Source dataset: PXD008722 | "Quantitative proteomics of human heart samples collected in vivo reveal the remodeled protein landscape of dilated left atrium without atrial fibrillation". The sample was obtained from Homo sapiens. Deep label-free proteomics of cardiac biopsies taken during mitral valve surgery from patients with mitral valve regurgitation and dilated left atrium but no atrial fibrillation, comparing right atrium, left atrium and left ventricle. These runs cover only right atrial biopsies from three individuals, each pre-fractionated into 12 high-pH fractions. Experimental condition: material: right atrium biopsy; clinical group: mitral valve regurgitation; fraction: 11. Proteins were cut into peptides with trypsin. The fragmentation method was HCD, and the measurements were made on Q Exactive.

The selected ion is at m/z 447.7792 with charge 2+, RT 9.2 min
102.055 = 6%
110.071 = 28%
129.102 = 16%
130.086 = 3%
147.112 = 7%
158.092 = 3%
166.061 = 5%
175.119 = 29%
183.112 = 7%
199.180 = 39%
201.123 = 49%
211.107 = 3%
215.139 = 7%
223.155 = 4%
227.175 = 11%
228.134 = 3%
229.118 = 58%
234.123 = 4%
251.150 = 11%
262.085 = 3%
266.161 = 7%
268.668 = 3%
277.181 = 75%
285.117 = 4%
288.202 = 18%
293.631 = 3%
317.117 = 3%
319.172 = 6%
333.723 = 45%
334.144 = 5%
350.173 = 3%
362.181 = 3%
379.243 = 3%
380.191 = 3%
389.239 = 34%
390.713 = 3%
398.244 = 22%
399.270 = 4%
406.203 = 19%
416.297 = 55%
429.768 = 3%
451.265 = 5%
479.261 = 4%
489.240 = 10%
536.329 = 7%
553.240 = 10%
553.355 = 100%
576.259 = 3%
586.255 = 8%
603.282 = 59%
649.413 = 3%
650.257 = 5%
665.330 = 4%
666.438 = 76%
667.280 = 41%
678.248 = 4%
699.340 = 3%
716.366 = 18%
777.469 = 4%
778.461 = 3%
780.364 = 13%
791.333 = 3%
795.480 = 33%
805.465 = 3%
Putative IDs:
* VEIHKLR [firm]
Monoisotopic mass: 893.5447 Da; Precursor error: -0.9 ppm; From protein: Tax1-binding protein 3 (TAX1BP3, O14907); Position in protein: 16-22; Species: Homo sapiens; Residues whose order the peaks leave open: none
Fragment ions:
  102.06 E immonium
  110.07 H immonium
  158.09 y1-NH3
  175.12 y1
  201.12 a2
  211.11 b2-H2O
  223.16 internal-IH-CO
  229.12 b2
  251.15 internal-IH
  266.16 internal-HK
  268.67 y4-NH3 2+
  277.18 y4 2+
  288.20 y2
  333.72 y5 2+
  362.18 internal-EIH-H2O
  379.24 internal-IHK
  380.19 internal-EIH
  389.24 y6-H2O 2+
  398.24 y6 2+
  399.27 y3-NH3
  416.30 y3
  451.27 a4
  479.26 b4
  536.33 y4-NH3
  553.36 y4
  649.41 y5-NH3
  666.44 y5
  777.47 y6-H2O
  778.46 y6-NH3
  795.48 y6